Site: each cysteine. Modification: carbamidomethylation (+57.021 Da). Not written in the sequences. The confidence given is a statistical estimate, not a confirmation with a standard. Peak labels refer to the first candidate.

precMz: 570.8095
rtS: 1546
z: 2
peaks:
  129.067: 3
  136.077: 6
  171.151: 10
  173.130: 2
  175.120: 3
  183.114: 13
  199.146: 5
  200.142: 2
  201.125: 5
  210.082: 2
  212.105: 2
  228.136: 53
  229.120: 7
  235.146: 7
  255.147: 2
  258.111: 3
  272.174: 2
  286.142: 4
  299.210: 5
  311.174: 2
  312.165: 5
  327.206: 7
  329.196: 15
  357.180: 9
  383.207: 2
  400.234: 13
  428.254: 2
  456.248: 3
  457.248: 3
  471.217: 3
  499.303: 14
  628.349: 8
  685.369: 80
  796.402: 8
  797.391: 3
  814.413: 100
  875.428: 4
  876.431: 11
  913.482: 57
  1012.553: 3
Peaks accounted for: 175.120 is y1 +R; 272.174 is y2 +P; 329.196 is y3 +G; 400.234 is y4 +A; 499.303 is y5 +V; 628.349 is y6 +E; 685.369 is y7 +G; 814.413 is y8 +E; 913.482 is y9 +V; 457.248 is y9²⁺; 1012.553 is y10 +V; 129.067 is b2 +GA; 228.136 is b3 +V; 327.206 is b4 +V; 456.248 is b5 +E; 255.147 is y2-NH3; 383.207 is y4-NH3; 796.402 is y8-H2O; 797.391 is y8-NH3; 200.142 is a3; 299.210 is a4; 428.254 is a5; 171.151 is VV-CO internal; 199.146 is VV internal; 201.125 is VE-CO internal; 229.120 is VE internal; 286.142 is VEG internal; 357.180 is GEVA internal
Candidates: {"GAVVEGEVAGPR": "99%"}
PTMs: none
Precursor mass error: +9.6 ppm
Matched intensity: 88%
Species: Homo sapiens
Observed mass: 1139.604 Da

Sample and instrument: Source organism: Homo sapiens. Tandem mass spectra were obtained by HCD.